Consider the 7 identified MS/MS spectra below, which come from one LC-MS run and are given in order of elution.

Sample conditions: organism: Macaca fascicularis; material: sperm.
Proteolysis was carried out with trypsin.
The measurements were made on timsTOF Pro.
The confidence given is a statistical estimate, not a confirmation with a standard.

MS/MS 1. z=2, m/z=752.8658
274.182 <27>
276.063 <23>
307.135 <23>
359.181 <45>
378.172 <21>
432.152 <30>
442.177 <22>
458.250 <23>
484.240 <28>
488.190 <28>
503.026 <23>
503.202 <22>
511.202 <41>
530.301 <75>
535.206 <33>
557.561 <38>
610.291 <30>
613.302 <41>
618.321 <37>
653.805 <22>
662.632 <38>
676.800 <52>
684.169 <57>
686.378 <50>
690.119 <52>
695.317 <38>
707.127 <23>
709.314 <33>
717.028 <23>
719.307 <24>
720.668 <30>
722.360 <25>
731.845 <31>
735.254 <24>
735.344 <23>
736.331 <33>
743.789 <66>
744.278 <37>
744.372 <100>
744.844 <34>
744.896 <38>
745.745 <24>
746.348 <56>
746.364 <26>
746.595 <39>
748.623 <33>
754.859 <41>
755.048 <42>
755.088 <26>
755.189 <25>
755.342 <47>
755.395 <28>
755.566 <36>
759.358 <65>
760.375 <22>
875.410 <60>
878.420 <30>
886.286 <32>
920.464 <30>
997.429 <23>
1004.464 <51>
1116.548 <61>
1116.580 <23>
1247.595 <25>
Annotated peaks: 274.182: y2 | 530.301: y4 | 613.302: b5-NH3 | 744.372: p-NH3²⁺ | 746.364: y6 | 759.358: b6 | 875.410: y7 | 1116.580: y9 | 1247.595: y10
Likeliest peptide: KEMIQESEQQVR
Match confidence: almost certain
Modified residues: none
Elemental formula: C61H105N19O23S
Monoisotopic mass: 1503.7351 Da
Precursor error: -12.0 ppm

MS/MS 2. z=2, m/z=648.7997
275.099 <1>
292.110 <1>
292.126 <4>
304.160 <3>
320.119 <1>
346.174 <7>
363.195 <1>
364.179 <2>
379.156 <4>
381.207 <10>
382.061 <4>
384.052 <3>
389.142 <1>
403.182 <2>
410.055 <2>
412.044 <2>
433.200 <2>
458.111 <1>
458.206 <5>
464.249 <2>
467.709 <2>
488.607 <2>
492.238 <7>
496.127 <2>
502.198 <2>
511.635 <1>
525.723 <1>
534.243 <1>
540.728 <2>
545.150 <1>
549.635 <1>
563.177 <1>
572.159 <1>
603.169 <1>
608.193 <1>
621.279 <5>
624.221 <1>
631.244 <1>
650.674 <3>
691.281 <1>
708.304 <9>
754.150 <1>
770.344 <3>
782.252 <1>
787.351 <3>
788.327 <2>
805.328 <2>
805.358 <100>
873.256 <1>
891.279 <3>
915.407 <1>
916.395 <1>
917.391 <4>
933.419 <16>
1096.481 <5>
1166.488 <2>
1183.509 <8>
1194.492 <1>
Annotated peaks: 292.126: int YQ | 304.160: y2 | 346.174: b3-H2O | 364.179: b3 | 379.156: int SYQ | 403.182: y7²⁺ | 433.200: y3 | 458.206: y8-H2O²⁺ | 492.238: b4 | 534.243: y4 | 621.279: y5 | 691.281: y6-NH3 | 708.304: y6 | 787.351: y7-H2O | 788.327: y7-NH3 | 805.358: y7 | 915.407: y8-H2O | 916.395: y8-NH3 | 933.419: y8 | 1096.481: y9 | 1166.488: y10-NH3 | 1183.509: y10
Likeliest peptide: ISYQPSSTEER
Match confidence: almost certain
Modified residues: none
Elemental formula: C54H85N15O22
Monoisotopic mass: 1295.5994 Da
Precursor error: -11.2 ppm

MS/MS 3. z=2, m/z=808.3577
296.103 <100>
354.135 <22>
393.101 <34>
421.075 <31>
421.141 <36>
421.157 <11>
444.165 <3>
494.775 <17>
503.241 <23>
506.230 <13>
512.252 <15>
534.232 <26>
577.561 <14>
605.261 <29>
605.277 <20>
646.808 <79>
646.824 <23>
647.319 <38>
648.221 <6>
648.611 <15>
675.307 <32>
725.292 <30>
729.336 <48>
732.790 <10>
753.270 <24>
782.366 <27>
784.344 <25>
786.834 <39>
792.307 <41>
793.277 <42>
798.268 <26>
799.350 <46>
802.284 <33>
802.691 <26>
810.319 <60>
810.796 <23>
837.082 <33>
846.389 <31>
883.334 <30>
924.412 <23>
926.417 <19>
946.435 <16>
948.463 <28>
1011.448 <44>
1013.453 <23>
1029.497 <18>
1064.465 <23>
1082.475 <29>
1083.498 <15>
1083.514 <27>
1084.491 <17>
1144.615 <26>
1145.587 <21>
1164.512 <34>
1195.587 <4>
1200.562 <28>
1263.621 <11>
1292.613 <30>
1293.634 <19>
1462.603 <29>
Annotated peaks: 296.103: a2 | 421.157: b3 | 503.241: y5-H2O | 506.230: y11²⁺ | 534.232: b4 | 605.277: b5 | 646.824: y14²⁺ | 799.350: p-H2O²⁺ | 924.412: y10 | 1011.448: y11 | 1064.465: y12-H2O | 1082.475: y12 | 1195.587: y13 | 1292.613: y14
Likeliest peptide: C[+57.0215]YPLASGSSTAEGTSK
Match confidence: highly likely
Modified residues: carbamidomethylation on C1
Elemental formula: C66H106N18O27S
Monoisotopic mass: 1614.7196 Da
Precursor error: -11.6 ppm

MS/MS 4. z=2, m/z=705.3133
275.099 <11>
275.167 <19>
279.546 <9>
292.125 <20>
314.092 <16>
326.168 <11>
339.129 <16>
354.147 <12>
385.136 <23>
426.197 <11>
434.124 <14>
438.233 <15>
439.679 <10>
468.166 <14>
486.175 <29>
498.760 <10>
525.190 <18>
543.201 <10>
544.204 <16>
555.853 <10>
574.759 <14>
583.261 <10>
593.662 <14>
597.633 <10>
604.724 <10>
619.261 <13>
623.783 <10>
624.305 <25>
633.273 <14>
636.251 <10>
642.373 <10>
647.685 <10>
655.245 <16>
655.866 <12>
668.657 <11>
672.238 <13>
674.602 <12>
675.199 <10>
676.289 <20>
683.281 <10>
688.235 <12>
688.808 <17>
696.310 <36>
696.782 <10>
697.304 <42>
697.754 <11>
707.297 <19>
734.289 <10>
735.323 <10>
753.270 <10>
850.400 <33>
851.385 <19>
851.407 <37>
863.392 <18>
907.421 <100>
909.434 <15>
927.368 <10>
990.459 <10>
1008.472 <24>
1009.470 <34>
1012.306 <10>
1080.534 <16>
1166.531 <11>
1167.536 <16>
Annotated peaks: 275.167: y2 | 314.092: b3-NH3 | 385.136: b4-NH3 | 438.233: y3 | 486.175: b5-NH3 | 543.201: b6-NH3 | 574.759: y10-H2O²⁺ | 624.305: y4 | 696.310: p-H2O²⁺ | 850.400: y6 | 907.421: y7 | 990.459: y8-H2O | 1008.472: y8 | 1166.531: y10 | 1167.536: y10 iso1
Likeliest peptide: QDSATGPEWYQK
Match confidence: almost certain
Modified residues: none
Elemental formula: C62H88N16O22
Monoisotopic mass: 1408.6259 Da
Precursor error: -9.8 ppm

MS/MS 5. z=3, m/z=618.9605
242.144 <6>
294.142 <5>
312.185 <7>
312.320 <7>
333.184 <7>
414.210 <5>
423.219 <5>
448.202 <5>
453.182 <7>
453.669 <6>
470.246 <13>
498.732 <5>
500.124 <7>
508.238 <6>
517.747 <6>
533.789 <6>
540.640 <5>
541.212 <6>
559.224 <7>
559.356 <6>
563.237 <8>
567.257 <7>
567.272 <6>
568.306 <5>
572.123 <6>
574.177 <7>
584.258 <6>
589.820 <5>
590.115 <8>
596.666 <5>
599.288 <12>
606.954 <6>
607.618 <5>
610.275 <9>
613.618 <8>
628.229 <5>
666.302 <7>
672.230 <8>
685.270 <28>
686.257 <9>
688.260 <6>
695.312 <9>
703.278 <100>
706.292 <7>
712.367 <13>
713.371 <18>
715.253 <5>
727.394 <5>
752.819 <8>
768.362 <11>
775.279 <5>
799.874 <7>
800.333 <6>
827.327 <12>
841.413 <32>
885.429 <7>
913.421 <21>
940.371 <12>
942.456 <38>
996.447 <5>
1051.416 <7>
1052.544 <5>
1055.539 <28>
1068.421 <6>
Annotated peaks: 333.184: y2 | 448.202: b9-H2O²⁺ | 453.182: int EHW | 470.246: y3 | 498.732: b10-H2O²⁺ | 541.212: b5-H2O | 559.224: b5 | 599.288: y4 | 685.270: b7-H2O | 686.257: b7-NH3 | 703.278: b7 | 712.367: y5 | 800.333: b8 | 841.413: y6 | 913.421: b9 | 942.456: y7 | 996.447: b10-H2O | 1055.539: y8
Likeliest peptide: KEADDSGPLTELEHWK
Match confidence: highly likely
Modified residues: none
Elemental formula: C81H123N21O29
Monoisotopic mass: 1853.8796 Da
Precursor error: -10.7 ppm

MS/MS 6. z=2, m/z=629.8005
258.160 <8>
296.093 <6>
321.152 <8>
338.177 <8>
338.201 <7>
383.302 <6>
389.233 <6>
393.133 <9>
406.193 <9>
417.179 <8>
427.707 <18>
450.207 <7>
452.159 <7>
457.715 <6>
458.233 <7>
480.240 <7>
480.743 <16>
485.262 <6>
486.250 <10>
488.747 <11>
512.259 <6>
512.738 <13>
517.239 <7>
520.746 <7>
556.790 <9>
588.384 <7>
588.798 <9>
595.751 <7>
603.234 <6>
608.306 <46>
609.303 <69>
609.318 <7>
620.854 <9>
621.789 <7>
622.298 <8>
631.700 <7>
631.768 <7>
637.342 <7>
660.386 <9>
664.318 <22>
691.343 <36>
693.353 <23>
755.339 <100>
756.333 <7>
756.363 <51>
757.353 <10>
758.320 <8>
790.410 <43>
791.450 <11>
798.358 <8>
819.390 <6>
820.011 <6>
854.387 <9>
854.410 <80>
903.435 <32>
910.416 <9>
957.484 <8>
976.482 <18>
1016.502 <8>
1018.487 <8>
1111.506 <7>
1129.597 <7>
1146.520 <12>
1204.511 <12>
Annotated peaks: 321.152: y2-NH3 | 338.177: y2 | 427.707: y7²⁺ | 488.747: y8-CH4SO²⁺ | 520.746: y8²⁺ | 608.306: y5 | 691.343: y6-CH4SO | 755.339: y6 | 790.410: y7-CH4SO | 854.410: y7 | 976.482: y8-CH4SO
Likeliest peptide: FAWVM[+15.9949]GVNYR
Match confidence: almost certain
Modified residues: oxidation on M5
Elemental formula: C59H83N15O14S
Monoisotopic mass: 1257.5965 Da
Precursor error: -8.0 ppm

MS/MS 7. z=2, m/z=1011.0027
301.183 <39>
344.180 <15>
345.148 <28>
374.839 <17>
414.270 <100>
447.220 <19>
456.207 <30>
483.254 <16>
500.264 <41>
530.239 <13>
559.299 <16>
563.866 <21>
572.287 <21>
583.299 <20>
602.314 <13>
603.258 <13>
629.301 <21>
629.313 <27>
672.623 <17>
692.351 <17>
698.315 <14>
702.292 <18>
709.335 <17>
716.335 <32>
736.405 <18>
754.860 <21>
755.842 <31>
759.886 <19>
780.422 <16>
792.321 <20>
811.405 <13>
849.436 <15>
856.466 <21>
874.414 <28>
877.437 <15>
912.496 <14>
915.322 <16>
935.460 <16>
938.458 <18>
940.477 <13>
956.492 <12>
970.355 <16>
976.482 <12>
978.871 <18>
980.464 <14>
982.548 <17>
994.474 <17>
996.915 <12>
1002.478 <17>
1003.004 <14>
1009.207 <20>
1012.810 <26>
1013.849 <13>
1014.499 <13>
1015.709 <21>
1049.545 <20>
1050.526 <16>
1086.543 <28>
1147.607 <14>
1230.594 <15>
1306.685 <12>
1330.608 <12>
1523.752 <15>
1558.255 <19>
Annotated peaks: 301.183: y3 | 344.180: int ETI | 414.270: y4 | 500.264: b5 | 629.313: b6 | 716.335: b7 | 874.414: b9 | 935.460: y8 | 1002.478: p-NH3²⁺ | 1086.543: b11 | 1147.607: y10
Likeliest peptide: VGETIESGTVIFC[+57.0215]DVLPGK
Match confidence: highly likely
Modified residues: carbamidomethylation on C13
Elemental formula: C89H145N21O30S
Monoisotopic mass: 2020.0187 Da
Precursor error: -13.8 ppm